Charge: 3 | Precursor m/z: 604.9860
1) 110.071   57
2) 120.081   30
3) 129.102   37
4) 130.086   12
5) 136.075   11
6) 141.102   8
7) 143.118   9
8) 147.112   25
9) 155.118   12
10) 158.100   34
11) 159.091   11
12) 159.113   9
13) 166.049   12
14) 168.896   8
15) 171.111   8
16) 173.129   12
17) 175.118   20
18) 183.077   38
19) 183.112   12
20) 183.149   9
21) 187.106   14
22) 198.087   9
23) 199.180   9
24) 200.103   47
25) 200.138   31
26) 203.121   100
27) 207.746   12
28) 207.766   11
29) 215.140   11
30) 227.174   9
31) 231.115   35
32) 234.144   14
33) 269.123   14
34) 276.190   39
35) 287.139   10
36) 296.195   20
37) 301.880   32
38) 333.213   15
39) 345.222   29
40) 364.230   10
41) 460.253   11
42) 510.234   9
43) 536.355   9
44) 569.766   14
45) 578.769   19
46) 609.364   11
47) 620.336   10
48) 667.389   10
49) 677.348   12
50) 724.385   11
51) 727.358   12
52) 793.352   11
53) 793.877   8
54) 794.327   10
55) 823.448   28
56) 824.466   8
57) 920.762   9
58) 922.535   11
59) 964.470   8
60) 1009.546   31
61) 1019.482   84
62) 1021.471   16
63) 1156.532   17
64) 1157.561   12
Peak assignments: 175.118 [y1 +R], 345.222 [y3 +GL], 460.253 [y4 +D], 793.352 [y7 +AM[Oxidation]D], 1019.482 [y9 +P[Oxidation]I], 510.234 [y9^2], 1156.532 [y10 +H], 578.769 [y10^2], 231.115 [b2 +MV], 677.348 [b12^2], 569.766 [y10-H2O^2], 203.121 [a2], 364.230 [internal-LIH], 110.071 [immonium H]
Rank 1: MVVTLIHP[Oxidation]IAM[Oxidation]DDGLR
Match probability: 40%
Alternative assignments: something else [60%]
Observed mass: 1811.936 Da

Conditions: The protease used was trypsin. Instrument: Q Exactive; fragmentation: HCD.